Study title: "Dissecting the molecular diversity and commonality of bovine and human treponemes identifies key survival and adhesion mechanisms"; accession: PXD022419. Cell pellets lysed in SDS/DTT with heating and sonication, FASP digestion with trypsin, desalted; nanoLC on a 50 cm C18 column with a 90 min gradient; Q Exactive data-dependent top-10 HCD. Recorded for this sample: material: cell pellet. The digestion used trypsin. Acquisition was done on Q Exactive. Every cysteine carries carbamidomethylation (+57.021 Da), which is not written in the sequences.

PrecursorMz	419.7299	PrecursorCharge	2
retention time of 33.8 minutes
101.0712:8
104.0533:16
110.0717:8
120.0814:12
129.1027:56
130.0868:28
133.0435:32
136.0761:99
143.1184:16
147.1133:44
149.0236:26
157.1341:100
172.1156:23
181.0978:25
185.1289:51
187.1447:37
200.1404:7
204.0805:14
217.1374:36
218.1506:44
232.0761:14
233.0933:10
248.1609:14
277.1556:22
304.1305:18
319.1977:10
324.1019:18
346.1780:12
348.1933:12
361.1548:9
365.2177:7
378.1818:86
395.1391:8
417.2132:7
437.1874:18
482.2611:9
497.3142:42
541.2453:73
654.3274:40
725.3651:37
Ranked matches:
1. LALYCAK (99%)
PTMs: only the fixed ones
Chemical formula: C38H63N9O10S
Mass error: +4.0 ppm
Bond coverage: 6 of 6
From protein: N-acetylglucosamine-6-phosphate deacetylase (nagA, A0A0B7H168)
Explained peaks: 147.1133: y1 | 218.1506: y2 | 378.1818: y3 | 541.2453: y4 | 654.3274: y5 | 725.3651: y6 | 185.1289: b2 | 129.1027: y1-H2O | 130.0868: y1-NH3 | 200.1404: y2-H2O | 361.1548: y3-NH3 | 157.1341: a2 | 204.0805: internal CA-CO | 232.0761: internal CA | 277.1556: internal LY | 324.1019: internal YC | 348.1933: internal ALY | 395.1391: internal YCA | 437.1874: internal LYC | 133.0435: Imm-C(cam) | 136.0761: Imm-Y